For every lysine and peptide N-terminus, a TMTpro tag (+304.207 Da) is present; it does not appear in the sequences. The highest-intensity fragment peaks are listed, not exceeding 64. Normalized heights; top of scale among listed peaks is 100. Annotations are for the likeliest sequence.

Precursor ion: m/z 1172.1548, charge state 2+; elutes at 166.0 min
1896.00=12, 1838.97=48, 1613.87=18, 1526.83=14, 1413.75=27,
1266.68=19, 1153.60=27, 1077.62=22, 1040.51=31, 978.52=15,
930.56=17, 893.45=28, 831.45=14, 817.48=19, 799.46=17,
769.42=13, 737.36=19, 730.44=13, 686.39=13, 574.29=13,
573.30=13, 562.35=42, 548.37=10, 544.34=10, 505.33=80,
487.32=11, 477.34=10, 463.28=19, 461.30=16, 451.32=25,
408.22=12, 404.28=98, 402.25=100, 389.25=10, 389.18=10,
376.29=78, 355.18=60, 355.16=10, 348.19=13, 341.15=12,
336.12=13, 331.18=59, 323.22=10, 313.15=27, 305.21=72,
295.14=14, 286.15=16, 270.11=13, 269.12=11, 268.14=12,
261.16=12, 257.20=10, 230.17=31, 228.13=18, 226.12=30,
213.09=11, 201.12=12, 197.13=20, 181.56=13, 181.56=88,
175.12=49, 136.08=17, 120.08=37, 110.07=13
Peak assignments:
y(1)	175.12
y(3)	402.25
y(5)	574.29
y(6)	737.36
y(8)	893.45
y(9)	1040.51
y(10)	1153.60
y(11)	1266.68
y(12)	1413.75
y(13)	1526.83
y(14)	1613.87
y(16)	1838.97
b(1)	404.28
b(2)	505.33
b(4)	730.44
b(5)	817.48
b(6)	930.56
b(7)	1077.62
y(2)-NH3	286.15
b(2)-H2O	487.32
b(5)-H2O	799.46
a(1)	376.29
a(2)	477.34
internal SL	201.12
internal PQ	226.12
internal VQ	228.13
internal LF	261.16
internal PQS-H2O	295.14
internal PQS	313.15
internal YGD	336.12
internal SLF	348.19
internal PQSLF	573.30
internal PQSLFI	686.39
imm. F	120.08
imm. Y	136.08
cleaved tag	305.21
Peptide call: VTPQSLFILFGVYGDVQR, 0.99
Elemental formula: C104[13C]7H172N24[15N]2O29
Precursor error: -0.4 ppm
Intensity explained: 65%
Bonds covered: 13 of 17
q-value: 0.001
Protein match: Polypyrimidine tract-binding protein 1 (PTBP1, P26599)
Position in protein: 375-392
Order not shown by the fragments: P3-Q4, G11-V12, G14-D15, V16-Q17

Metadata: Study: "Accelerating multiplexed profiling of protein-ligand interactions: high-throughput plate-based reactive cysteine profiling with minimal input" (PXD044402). The sample is from Homo sapiens. Sample details: strain: HEK293T; material: cell lysate; extract: DBIA-labelled cysteine peptides, streptavidin enrichment. Proteins were proteolysed with trypsin. Run on Orbitrap Eclipse, fragmented with HCD.